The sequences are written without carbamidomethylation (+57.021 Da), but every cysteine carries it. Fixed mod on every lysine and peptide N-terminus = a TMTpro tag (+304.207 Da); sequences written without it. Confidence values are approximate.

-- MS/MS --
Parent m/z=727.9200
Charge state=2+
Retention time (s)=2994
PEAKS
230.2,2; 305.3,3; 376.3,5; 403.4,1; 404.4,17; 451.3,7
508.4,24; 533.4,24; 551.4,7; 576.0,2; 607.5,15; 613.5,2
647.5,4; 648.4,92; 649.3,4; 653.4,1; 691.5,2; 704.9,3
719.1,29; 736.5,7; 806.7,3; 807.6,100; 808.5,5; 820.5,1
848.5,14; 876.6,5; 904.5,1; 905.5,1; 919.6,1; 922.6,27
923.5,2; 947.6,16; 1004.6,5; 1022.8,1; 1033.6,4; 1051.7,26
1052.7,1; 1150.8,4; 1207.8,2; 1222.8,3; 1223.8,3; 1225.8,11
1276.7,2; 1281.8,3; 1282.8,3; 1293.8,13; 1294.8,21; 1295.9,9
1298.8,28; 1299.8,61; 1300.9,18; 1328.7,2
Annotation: {"y5": 807.6, "b3": 648.4, "p-H2O^2": 719.1, "y6": 922.6, "y7": 1051.7, "b2": 533.4, "y2": 508.4, "b1": 404.4, "b6": 947.6, "y3": 607.5, "b5": 848.5, "y4": 736.5, "y1": 451.3, "a1": 376.3, "y5 13C": 808.5, "b7": 1004.6, "y7-H2O": 1033.6, "b3 13C": 649.3, "y6 13C": 923.5, "y7 13C": 1052.7, "y6-H2O": 904.5}
First choice: VEDAEVGK (0.99)
Elemental formula: C51[13C]14H109N11[15N]4O21
Mass error: -1.3 ppm
Matched intensity: 66%
Backbone bonds with an ion: 7 of 7
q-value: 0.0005
Residues whose order the peaks leave open: none

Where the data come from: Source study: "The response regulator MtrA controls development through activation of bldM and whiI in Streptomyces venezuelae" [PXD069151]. The sample derives from Streptomyces venezuelae. The proteins had been digested by trypsin. The fragmentation method was CID, and the measurements were made on Orbitrap Eclipse. Fragments were measured at unit resolution, so match them within 0.5 m/z.